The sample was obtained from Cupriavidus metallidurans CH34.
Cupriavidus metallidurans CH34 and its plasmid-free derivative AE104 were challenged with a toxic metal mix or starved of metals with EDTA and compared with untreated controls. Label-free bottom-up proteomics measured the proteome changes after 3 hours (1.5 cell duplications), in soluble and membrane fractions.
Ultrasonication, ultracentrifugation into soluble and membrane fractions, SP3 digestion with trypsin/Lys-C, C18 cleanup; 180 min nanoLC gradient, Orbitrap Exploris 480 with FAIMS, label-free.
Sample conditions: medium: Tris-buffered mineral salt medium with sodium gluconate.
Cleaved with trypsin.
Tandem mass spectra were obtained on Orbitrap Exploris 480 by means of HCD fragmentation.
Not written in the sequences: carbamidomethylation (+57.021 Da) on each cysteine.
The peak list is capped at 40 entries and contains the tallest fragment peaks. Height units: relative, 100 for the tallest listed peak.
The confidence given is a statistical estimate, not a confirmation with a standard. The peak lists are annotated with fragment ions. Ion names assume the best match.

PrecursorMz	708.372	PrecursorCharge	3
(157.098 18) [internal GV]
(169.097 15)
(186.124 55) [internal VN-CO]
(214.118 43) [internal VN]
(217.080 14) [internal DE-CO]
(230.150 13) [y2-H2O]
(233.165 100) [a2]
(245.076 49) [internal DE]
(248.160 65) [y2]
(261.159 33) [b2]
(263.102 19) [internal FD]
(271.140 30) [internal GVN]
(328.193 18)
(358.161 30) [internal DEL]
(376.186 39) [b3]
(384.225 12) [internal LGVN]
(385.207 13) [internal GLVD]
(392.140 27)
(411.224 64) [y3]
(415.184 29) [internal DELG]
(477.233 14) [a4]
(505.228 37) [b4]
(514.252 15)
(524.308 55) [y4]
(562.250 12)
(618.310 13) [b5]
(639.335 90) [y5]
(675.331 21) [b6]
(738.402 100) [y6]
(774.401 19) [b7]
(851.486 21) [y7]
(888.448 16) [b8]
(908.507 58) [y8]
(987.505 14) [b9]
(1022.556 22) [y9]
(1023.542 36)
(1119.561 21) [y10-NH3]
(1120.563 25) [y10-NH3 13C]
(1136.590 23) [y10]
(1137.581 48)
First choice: LFDELGVNVNNGLVDLYTK, very strong
PTMs: none
Explained intensity: 87%
Bonds covered: 16 of 18
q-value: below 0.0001
Source protein: Isocitrate dehydrogenase [NADP] (icdA, Q1LGX5)
Residues: 287-305
Protein's organism: Cupriavidus metallidurans
Observed mass: 2122.094 Da
Residues the ladder does not order: L1-F2, T18-K19